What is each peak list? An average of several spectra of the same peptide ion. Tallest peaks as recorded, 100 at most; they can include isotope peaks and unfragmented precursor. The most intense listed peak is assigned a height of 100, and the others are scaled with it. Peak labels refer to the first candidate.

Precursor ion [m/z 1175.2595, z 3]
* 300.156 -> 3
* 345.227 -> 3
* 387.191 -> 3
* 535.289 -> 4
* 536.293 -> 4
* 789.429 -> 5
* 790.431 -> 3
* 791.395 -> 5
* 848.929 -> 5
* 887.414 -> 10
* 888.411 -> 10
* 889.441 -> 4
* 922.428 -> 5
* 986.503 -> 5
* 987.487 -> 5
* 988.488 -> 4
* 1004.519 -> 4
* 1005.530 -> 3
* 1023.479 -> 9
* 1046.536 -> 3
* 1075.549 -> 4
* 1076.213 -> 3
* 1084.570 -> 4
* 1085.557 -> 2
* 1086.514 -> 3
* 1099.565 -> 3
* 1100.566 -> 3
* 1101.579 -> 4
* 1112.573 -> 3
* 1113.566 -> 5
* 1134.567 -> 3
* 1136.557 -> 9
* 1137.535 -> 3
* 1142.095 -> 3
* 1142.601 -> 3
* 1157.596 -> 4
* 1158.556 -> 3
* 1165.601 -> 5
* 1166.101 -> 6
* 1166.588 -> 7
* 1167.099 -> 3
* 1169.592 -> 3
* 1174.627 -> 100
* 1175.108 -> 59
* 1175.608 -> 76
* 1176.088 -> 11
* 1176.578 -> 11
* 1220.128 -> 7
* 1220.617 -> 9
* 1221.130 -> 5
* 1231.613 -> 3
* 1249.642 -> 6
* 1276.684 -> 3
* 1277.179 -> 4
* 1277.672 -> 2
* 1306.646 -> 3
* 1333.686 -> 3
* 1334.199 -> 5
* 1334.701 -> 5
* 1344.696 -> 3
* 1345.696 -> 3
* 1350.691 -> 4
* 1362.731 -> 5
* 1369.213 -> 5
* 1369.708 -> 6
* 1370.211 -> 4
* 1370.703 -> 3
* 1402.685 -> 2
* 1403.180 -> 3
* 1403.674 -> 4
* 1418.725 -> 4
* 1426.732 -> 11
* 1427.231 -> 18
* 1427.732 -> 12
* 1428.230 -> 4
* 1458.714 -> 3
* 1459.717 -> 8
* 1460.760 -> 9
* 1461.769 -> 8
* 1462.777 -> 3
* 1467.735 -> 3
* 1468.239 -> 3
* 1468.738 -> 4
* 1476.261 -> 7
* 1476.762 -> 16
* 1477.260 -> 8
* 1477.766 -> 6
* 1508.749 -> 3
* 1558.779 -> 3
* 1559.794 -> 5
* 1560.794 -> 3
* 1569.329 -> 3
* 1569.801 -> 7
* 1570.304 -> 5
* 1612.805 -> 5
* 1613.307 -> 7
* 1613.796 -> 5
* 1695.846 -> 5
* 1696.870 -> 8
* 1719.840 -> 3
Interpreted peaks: 1112.57: y9; 1084.57: y18^2+; 1142.10: y19^2+ +D; 1220.13: y21^2+ +GV; 1276.68: y22^2+ +L; 1333.69: y23^2+ +N; 1369.21: y24^2+ +A; 1426.73: y25^2+ +D; 1476.26: y26^2+ +V; 1569.33: y27^2+ +W; 1612.81: y28^2+ +S; 300.16: b3 +GEI; 387.19: b4 +S; 1085.56: b10; 1075.55: y18-H2O^2+; 1467.74: y26-NH3^2+; 1169.59: precursor-NH3^3+; 1142.60: y19^2+ M+1; 1220.62: y21^2+ M+1; 1221.13: y21^2+ M+2; 1277.18: y22^2+ M+1; 1277.67: y22^2+ M+2; 1334.20: y23^2+ M+1; 1334.70: y23^2+ M+2; 1369.71: y24^2+ M+1; 1370.21: y24^2+ M+2; 1370.70: y24^2+ M+3; 1427.23: y25^2+ M+1; 1427.73: y25^2+ M+2; 1428.23: y25^2+ M+3; 1468.24: y26-NH3^2+ M+1; 1468.74: y26-NH3^2+ M+2; 1476.76: y26^2+ M+1; 1477.26: y26^2+ M+2; 1477.77: y26^2+ M+3; 1613.31: y28^2+ M+1; 1613.80: y28^2+ M+2
Proposed peptides: {"GEISWVDANLGVDEIREQLLSSPHSLFPVC(+57.02)R": "99%"}
Mods: carbamidomethylation on C30
Formula: C155H243N43O49S
Monoisotopic mass: 3522.7566 Da
From protein: UPF0053 inner membrane protein YoaE (yoaE, P0AEC0)
Position in protein: 308-338
Stretches of unproven order: G1-I3, G11-V12, E14-S22, P23-R31

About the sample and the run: The sample under study is from Escherichia coli. Fragmentation method: HCD.